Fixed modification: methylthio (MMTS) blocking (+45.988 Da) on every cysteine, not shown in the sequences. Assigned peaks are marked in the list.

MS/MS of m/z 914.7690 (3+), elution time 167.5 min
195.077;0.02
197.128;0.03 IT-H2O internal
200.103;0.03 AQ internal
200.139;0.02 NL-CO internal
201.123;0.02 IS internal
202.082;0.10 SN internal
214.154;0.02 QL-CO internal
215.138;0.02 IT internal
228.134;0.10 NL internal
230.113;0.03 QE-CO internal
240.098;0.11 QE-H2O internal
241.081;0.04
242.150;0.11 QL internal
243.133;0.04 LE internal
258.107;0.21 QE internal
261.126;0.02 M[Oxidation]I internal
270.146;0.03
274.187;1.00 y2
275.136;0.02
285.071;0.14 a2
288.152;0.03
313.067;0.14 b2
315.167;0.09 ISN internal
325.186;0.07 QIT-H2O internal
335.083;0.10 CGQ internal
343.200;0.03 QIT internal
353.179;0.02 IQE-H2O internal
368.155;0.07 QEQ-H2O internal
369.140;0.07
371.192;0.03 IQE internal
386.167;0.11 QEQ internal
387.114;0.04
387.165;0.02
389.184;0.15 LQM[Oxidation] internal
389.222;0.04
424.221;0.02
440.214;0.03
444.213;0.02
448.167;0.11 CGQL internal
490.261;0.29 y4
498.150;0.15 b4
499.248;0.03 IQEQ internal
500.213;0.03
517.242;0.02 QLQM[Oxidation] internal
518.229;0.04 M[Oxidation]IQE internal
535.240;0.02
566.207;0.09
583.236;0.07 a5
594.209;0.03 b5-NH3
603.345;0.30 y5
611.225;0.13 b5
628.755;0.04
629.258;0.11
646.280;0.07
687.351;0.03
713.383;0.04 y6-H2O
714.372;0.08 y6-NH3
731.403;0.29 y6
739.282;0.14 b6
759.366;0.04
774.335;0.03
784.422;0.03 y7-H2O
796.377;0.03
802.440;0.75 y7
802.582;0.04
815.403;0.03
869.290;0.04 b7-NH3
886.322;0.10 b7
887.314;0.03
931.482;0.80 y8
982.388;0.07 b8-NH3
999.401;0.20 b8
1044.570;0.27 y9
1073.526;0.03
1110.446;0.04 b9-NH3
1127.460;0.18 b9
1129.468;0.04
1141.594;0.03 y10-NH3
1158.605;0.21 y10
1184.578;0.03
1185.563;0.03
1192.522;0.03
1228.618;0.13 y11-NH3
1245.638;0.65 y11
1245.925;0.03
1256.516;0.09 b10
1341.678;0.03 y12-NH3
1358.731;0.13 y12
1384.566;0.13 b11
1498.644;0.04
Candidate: YCGQLQM[Oxidation]IQEQISNLEAQITDVR [99%]
Molecular formula: C114H188N32O40S3 | Error: +1.1 ppm | Matched intensity: 88% | Backbone bonds with an ion: 18 of 22 | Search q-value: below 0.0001 | Species: Homo sapiens | Order not fixed by the main ion series: Y1-C2, G3-Q4, T20-D21, V22-R23

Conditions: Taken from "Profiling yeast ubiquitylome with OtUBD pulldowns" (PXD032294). Sample organism: Saccharomyces cerevisiae. Protein cleavage by trypsin. The instrument used was Q Exactive.